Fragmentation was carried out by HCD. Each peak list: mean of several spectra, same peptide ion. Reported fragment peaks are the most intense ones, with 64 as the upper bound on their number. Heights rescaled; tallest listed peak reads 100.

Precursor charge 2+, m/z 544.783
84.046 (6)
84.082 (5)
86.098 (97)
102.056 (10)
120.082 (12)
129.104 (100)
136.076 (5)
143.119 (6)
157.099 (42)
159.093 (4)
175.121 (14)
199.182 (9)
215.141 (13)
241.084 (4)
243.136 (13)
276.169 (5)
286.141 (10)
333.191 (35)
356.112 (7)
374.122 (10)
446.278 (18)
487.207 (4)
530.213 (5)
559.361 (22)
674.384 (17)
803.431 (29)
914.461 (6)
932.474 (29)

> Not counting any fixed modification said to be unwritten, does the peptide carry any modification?
Affirmative: carbamylation on the N-terminus.

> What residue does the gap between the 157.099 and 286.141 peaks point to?
For a gap of 129.042, the match is glutamate (E), with residue mass 129.043.

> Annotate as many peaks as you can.
175.12 -> y1, 276.17 -> y2, 333.19 -> y3, 446.28 -> y4, 559.36 -> y5, 674.38 -> y6, 803.43 -> y7, 932.47 -> y8, 157.10 -> b1, 286.14 -> b2, 530.21 -> b4, 914.46 -> b8, 129.10 -> a1, 356.11 -> int. EED-H2O, 374.12 -> int. EED, 487.21 -> int. EEDL, 84.05 -> Imm-E-H2O, 86.10 -> Imm-L/I, 102.06 -> Imm-E

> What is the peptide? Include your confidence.
[Carbamyl]-IEEDLLGTR
P(correct): 99%

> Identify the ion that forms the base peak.
The m/z 129.104 peak is a1, meaning the first residue (I), charge 1+, minus CO.

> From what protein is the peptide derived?
Aspartate ammonia-lyase (aspA, P0AC38), residues 7 to 15.

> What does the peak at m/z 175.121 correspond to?
The ion y1 gives the peak at m/z 175.121; it corresponds to the last residue (R), charge 1+.